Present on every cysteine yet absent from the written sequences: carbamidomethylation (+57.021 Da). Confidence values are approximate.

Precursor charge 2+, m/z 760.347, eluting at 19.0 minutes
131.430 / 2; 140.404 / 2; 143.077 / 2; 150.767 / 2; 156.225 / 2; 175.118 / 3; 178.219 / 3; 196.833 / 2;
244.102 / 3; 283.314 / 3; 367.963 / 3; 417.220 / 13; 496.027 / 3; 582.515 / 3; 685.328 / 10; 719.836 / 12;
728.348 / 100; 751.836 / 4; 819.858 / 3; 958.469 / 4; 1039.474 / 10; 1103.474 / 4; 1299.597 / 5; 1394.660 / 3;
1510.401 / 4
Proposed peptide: REM(ox)ENLQADNQR, probable
Modifications: oxidation on M3
Molecular formula: C58H98N22O24S
Organism: Flavobacterium johnsoniae
Precursor neutral mass: 1518.679 Da
Order not shown by the fragments: R1-E4, N5-D9, N10-Q11
Ions assigned: 175.12 y1 | 417.22 y3 | 728.35 p-CH4SO²⁺ | 751.84 p-NH3²⁺ | 958.47 y8 | 1039.47 b9-CH4SO | 1103.47 b9 | 1299.60 y11-CH4SO

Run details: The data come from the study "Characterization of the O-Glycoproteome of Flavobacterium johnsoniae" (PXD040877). Species of origin: Flavobacterium johnsoniae UW101. Conditions of this sample: strain: UW101; extract: SDS-PAGE gel bands, trypsin digest. The digestion used trypsin. MS used: Orbitrap Fusion Lumos.